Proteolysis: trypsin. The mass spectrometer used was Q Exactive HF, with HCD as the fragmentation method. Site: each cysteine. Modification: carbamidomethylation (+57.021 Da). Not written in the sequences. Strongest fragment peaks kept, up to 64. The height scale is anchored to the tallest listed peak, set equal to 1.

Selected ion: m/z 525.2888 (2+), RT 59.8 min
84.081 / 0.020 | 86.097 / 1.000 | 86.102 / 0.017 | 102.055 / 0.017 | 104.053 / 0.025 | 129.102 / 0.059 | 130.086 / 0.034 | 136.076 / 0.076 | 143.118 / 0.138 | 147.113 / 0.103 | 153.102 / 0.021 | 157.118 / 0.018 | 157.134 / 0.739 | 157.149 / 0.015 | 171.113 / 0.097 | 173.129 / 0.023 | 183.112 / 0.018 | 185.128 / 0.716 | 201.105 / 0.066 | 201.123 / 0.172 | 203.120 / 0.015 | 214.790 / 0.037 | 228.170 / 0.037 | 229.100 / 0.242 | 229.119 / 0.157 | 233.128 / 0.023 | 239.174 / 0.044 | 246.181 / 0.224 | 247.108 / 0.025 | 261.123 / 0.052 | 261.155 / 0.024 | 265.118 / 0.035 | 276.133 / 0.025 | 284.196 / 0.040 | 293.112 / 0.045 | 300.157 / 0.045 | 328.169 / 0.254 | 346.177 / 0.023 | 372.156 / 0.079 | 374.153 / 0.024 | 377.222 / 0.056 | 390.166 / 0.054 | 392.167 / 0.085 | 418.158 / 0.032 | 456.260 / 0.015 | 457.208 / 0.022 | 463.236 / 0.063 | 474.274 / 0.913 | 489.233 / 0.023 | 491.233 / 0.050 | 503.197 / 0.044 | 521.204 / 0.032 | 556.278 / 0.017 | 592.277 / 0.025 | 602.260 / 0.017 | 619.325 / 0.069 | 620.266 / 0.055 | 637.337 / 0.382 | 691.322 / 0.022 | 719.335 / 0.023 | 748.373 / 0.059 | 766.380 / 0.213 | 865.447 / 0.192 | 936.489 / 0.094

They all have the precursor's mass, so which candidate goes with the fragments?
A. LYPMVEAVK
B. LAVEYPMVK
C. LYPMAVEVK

Answer: B (LAVEYPMVK).

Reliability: 0.99
What each peak is: imm K-NH3 at 84.081, imm L/I at 86.097, imm E at 102.055, imm M at 104.053, y1-H2O at 129.102, y1-NH3 at 130.086, imm Y at 136.076, internal AV-CO at 143.118, y1 at 147.113, a2 at 157.134, internal AV at 171.113, b2 at 185.128, internal PM-CO at 201.105, internal VE-CO at 201.123, y2-H2O at 228.170, internal PM at 229.100, internal VE at 229.119, internal YP-CO at 233.128, y2 at 246.181, internal YP at 261.123, internal EY-CO at 265.118, b3 at 284.196, internal EY at 293.112, internal AVE at 300.157, internal PMV at 328.169, internal EYP-H2O at 372.156, y3 at 377.222, internal EYP at 390.166, internal YPM at 392.167, y4-H2O at 456.260, y4 at 474.274, internal VEYP at 489.233, internal YPMV at 491.233, internal EYPM at 521.204, y5 at 637.337, y6-H2O at 748.373, y6 at 766.380, y7 at 865.447, y8 at 936.489